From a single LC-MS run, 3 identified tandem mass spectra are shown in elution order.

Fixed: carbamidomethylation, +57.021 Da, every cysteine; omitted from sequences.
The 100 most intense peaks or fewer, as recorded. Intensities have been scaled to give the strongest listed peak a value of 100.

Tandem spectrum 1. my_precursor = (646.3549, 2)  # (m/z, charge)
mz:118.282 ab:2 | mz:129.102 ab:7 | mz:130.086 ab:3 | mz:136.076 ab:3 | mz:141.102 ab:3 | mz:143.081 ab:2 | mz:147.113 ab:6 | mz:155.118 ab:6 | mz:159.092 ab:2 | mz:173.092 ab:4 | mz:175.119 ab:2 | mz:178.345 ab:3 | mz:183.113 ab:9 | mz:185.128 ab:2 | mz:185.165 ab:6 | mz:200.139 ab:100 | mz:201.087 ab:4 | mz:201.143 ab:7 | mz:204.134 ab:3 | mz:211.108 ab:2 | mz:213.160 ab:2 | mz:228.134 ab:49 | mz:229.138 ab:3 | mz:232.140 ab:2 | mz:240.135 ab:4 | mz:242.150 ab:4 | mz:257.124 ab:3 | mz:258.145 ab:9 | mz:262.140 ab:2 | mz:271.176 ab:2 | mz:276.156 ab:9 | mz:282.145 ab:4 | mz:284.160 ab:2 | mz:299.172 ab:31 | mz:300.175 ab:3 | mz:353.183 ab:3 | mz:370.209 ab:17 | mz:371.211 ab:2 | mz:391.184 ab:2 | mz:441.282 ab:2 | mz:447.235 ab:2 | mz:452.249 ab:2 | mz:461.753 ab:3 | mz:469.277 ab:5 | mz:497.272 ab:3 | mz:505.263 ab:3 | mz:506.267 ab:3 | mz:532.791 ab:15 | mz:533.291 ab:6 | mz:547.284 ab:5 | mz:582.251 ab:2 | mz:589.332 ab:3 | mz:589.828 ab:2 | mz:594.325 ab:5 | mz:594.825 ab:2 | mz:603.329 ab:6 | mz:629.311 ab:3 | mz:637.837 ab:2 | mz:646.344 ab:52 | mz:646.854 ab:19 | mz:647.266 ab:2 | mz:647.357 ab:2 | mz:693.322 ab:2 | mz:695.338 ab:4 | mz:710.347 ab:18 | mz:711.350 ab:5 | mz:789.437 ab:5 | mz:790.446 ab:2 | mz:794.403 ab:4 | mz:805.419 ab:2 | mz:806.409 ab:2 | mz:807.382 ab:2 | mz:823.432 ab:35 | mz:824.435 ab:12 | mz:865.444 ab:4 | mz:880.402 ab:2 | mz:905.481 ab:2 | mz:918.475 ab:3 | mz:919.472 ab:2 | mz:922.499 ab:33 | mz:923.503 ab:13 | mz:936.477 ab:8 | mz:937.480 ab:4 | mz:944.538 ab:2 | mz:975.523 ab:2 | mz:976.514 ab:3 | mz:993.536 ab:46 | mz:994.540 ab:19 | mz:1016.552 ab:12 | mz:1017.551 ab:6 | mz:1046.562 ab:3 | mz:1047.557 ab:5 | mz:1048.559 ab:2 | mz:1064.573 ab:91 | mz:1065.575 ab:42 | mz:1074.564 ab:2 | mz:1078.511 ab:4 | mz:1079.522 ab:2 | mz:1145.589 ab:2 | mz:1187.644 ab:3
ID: NIAAVIYRDEK
Confidence: firm
Formula: C57H94N16O18
Annotation: 129.102 = y1-H2O, 130.086 = y1-NH3, 136.076 = Y immonium, 143.081 = internal-AA, 147.113 = y1, 185.128 = internal-IA, 185.165 = internal-VI-CO, 200.139 = a2, 201.143 = a2 13C, 211.108 = b2-NH3, 213.160 = internal-VI, 228.134 = b2, 229.138 = b2 13C, 242.150 = internal-AAV, 258.145 = y2-H2O, 271.176 = a3, 276.156 = y2, 282.145 = b3-NH3, 299.172 = b3, 300.175 = b3 13C, 353.183 = b4-NH3, 370.209 = b4, 371.211 = b4 13C, 391.184 = y3, 441.282 = a5, 452.249 = b5-NH3, 461.753 = y7++, 469.277 = b5, 497.272 = y8++, 532.791 = y9++, 533.291 = y9++ 13C, 547.284 = y4, 589.332 = y10++, 589.828 = y10++ 13C, 637.837 = precursor-NH3++, 693.322 = y5-NH3, 710.347 = y5, 711.350 = y5 13C, 805.419 = y6-H2O, 806.409 = y6-NH3, 823.432 = y6, 824.435 = y6 13C, 905.481 = y7-NH3, 922.499 = y7, 923.503 = y7 13C, 975.523 = y8-H2O, 976.514 = y8-NH3, 993.536 = y8, 994.540 = y8 13C, 1016.552 = b9, 1017.551 = b9 13C, 1046.562 = y9-H2O, 1047.557 = y9-NH3, 1048.559 = y9-NH3 13C, 1064.573 = y9, 1065.575 = y9 13C, 1145.589 = b10

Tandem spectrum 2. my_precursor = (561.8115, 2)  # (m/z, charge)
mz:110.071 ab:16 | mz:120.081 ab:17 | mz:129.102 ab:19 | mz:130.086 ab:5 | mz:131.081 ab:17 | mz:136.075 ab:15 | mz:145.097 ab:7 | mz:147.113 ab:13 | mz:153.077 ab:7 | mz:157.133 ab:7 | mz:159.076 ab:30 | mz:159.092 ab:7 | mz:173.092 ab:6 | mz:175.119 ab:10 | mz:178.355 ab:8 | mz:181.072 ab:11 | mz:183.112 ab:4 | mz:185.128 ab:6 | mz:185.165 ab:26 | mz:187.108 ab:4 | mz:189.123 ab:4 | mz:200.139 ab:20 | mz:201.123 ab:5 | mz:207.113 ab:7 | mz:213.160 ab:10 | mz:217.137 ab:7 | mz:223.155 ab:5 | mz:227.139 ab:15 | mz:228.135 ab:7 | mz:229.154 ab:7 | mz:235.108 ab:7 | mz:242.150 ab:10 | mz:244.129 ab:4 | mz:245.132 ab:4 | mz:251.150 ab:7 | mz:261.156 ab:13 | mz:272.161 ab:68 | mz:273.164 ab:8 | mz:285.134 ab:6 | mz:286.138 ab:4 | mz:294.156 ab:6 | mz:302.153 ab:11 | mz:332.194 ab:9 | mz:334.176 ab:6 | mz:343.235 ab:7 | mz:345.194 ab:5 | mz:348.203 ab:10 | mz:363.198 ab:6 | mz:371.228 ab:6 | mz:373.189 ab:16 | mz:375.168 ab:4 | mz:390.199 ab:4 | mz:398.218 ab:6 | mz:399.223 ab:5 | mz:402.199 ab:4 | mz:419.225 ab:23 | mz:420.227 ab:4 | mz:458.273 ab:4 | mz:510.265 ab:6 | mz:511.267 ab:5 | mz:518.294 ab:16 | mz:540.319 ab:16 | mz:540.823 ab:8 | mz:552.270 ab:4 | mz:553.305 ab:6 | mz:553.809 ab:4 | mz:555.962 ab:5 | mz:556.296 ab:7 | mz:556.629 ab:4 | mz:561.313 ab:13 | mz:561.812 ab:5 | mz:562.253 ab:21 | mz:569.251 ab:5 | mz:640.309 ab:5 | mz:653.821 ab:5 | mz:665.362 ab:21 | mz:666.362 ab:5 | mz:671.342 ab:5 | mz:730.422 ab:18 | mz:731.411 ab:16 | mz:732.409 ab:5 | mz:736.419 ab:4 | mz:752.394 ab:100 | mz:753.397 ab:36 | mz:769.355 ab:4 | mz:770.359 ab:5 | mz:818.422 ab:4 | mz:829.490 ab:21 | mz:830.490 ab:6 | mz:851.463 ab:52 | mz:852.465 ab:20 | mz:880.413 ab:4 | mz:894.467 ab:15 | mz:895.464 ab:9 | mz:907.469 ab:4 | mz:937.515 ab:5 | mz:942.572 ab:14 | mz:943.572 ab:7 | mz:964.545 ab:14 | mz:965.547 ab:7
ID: SALVSFVSANK
Confidence: firm
Formula: C50H83N13O16
Annotation: 120.081 = F immonium, 129.102 = y1-H2O, 130.086 = y1-NH3, 131.081 = a2, 147.113 = y1, 157.133 = internal-AL-CO, 159.076 = b2, 185.128 = internal-AL, 185.165 = internal-LV-CO, 187.108 = internal-VS, 207.113 = internal-SF-CO, 213.160 = internal-LV, 235.108 = internal-SF, 244.129 = y2-NH3, 261.156 = y2, 272.161 = b3, 273.164 = b3 13C, 332.194 = y3, 334.176 = internal-VSF, 343.235 = a4, 371.228 = b4, 402.199 = y4-NH3, 419.225 = y4, 420.227 = y4 13C, 518.294 = y5, 561.812 = precursor++, 665.362 = y6, 666.362 = y6 13C, 752.394 = y7, 753.397 = y7 13C, 851.463 = y8, 852.465 = y8 13C, 964.545 = y9, 965.547 = y9 13C

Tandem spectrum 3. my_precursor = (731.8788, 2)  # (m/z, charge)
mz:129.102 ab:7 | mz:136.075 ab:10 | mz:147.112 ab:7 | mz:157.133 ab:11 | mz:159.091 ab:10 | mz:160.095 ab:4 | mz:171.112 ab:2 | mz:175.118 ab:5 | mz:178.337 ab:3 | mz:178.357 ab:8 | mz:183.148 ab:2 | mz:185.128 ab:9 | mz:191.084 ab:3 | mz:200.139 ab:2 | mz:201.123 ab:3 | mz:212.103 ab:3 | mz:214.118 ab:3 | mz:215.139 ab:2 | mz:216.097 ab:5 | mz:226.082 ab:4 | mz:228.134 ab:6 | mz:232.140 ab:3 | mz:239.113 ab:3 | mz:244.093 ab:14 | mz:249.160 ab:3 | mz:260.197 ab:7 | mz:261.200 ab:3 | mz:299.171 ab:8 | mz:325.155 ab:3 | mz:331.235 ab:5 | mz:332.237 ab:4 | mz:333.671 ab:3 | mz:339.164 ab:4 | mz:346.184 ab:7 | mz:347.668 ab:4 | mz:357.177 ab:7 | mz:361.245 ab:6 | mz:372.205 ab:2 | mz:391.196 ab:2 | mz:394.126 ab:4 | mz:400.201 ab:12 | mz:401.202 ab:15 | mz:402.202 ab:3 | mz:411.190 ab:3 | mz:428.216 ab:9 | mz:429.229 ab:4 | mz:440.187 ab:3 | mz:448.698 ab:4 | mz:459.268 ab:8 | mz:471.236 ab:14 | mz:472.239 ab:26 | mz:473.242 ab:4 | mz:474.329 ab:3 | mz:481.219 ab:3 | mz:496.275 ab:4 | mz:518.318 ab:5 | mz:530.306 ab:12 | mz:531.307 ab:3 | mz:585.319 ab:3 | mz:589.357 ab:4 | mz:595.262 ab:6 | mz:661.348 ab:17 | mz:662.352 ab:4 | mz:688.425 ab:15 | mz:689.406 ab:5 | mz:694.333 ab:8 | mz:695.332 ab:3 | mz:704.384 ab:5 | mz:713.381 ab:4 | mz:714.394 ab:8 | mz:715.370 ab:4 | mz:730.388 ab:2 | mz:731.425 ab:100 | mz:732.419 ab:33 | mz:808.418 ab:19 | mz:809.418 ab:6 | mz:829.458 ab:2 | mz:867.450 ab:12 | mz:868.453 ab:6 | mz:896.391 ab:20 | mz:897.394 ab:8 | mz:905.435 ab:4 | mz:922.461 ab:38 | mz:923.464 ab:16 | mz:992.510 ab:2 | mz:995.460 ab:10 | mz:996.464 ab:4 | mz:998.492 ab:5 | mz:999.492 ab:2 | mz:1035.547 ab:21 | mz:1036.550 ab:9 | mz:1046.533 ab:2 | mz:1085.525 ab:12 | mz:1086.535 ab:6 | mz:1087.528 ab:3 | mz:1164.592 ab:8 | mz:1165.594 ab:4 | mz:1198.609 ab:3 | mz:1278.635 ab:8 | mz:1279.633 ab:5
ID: ALNELNFMALNGR
Confidence: firm
Formula: C63H103N19O19S
Annotation: 157.133 = a2, 175.118 = y1, 185.128 = b2, 232.140 = y2, 299.171 = b3, 346.184 = y3, 357.177 = internal-LNE, 411.190 = b4-NH3, 428.216 = b4, 459.268 = y4, 530.306 = y5, 531.307 = y5 13C, 661.348 = y6, 662.352 = y6 13C, 808.418 = y7, 809.418 = y7 13C, 905.435 = y8-NH3, 922.461 = y8, 923.464 = y8 13C, 1035.547 = y9, 1036.550 = y9 13C, 1164.592 = y10, 1165.594 = y10 13C, 1278.635 = y11, 1279.633 = y11 13C
Likely interfering peptide: THNQNVSDVLSMYDDITIK, 3+, precursor 731.69. Ions: 147.112 = y1, 239.113 = b2, 260.197 = y2, 361.245 = y3, 474.329 = y4, 481.219 = b4, 589.357 = y5, 595.262 = b5, 694.333 = b6, 704.384 = y6, 867.450 = y7, 896.391 = b8, 995.460 = b9, 998.492 = y8, 1085.525 = y9, 1198.609 = y10

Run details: The sample was prepared from Arabidopsis thaliana. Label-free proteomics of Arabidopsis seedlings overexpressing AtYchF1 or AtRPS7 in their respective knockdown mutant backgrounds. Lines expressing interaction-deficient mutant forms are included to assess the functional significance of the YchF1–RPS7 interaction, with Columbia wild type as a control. Recorded for this sample: material: whole seedlings; time: 11 days old. Digestion protease: trypsin. Acquisition details: instrument Orbitrap Fusion Lumos, fragmentation HCD.